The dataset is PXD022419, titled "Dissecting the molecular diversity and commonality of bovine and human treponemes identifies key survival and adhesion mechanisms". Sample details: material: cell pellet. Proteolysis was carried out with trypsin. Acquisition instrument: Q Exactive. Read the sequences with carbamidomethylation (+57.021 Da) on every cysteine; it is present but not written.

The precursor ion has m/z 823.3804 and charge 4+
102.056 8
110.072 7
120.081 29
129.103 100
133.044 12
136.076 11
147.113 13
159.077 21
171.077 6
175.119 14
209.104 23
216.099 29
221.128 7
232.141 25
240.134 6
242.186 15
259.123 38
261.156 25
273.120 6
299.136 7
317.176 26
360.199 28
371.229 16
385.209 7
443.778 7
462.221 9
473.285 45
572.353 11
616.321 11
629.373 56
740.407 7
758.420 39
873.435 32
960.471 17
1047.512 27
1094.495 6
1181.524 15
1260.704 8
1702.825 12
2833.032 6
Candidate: LKEVSVDKFENEGSWTCSM[Oxidation]SSDEGVIQGR [0.90]
PTMs: oxidation on M19 | Molecular formula: C137H216N38O52S2 | Theoretical neutral mass: 3289.4867 Da | Explained intensity: 48% | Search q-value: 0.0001 | From protein: Flagellar filament outer layer protein FlaA (HMPREF9195_00015, A0AA87NS52) | Protein positions: 48-76 | Neutral mass: 3289.492 Da | Order not fixed by the main ion series: L1-K2, V4-M19
Annotation: [(102.056, "imm. E"), (120.081, "imm. F"), (133.044, "imm. C(cam)"), (175.119, "y1+"), (232.141, "y2+"), (242.186, "b2+"), (360.199, "y3+"), (371.229, "b3+"), (473.285, "y4+"), (572.353, "y5+"), (629.373, "y6+"), (740.407, "y7-H2O+"), (758.420, "y7+"), (873.435, "y8+"), (960.471, "y9+"), (1047.512, "y10+")]